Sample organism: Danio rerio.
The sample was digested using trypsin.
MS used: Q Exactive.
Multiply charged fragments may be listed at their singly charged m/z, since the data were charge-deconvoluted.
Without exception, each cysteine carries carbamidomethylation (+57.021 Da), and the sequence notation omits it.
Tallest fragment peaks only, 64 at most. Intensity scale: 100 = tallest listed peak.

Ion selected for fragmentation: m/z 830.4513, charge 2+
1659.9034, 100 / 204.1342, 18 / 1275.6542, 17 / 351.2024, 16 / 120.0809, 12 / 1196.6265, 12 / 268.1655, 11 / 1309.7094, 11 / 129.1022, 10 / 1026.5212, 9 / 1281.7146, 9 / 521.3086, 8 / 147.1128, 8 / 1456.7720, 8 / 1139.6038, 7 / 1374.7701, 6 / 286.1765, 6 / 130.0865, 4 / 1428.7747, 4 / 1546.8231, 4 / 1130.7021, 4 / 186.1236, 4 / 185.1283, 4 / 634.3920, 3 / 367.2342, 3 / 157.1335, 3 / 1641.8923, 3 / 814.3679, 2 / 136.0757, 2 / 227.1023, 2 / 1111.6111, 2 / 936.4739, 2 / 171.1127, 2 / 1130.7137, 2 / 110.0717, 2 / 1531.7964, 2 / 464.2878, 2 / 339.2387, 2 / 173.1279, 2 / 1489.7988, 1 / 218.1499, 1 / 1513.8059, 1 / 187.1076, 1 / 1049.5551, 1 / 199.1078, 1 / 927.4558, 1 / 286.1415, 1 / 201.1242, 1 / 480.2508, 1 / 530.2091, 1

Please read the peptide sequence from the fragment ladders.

The precursor at m/z 830.4513 with charge 2+ has a neutral mass of 1658.888 Da.

Take water plus a proton (19.018) as the start and read the y series from the C-terminus:
y1 147.1128: +128.0950 = K
y2 204.1342: +57.0214 = G
y3 351.2024: +147.0682 = F
y4 464.2878: +113.0854 = L/I
y5 521.3086: +57.0208 = G
y6 634.3920: +113.0834 = L/I
y 1130.7021: +496.3101 = residues not identified by this step
y 1374.7701: +244.0680 = tentatively D + E, order unknown
y 1489.7988: +115.0287 = D
y 1546.8231: +57.0243 = G
Last y ion to MH+: 113.07 = L/I

b ladder from the N-terminus, baseline proton = 1.007:
b2 171.1127: +170.1054 = tentatively A + V, or G + L/I, order unknown
b3 286.1415: +115.0288 = D
b5 530.2091: +244.0676 = tentatively D + E, order unknown
b 814.3679: +284.1588 = tentatively Q + R, order unknown
b 927.4558: +113.0879 = L/I
b 1026.5212: +99.0654 = V
b 1139.6038: +113.0826 = L/I
b 1196.6265: +57.0227 = G
b 1309.7094: +113.0829 = L/I
b 1456.7720: +147.0626 = F
b 1513.8059: +57.0339 = G
Difference between MH+ less water and the last b ion: 128.08 = K

Reading, N- to C-terminus: LGD(244.0676 Da)(284.1588 Da)LVLGLFGK (unresolved stretches are given as masses). Any L could be I.

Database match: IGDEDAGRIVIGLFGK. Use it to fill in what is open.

The gap of 244.0676 is ED, calculated 244.070.
The gap of 284.1588 is AGR, calculated 284.160.
Total: 1658.899 Da calculated, 1658.888 Da from the precursor.

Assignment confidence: fairly high, 90%
Labelled peaks:
120.0809 imm(F)
129.1022 y1-H2O
130.0865 y1-NH3
147.1128 y1
171.1127 b2
186.1236 y2-H2O
187.1076 y2-NH3
204.1342 y2
286.1415 b3
351.2024 y3
464.2878 y4
521.3086 y5
530.2091 b5
634.3920 y6
814.3679 b8
927.4558 b9
1026.5212 b10
1111.6111 a11
1130.7021 y11
1139.6038 b11
1196.6265 b12
1281.7146 a13
1309.7094 b13
1374.7701 y13
1428.7747 a14
1456.7720 b14
1489.7988 y14
1513.8059 b15
1546.8231 y15
1659.9034 p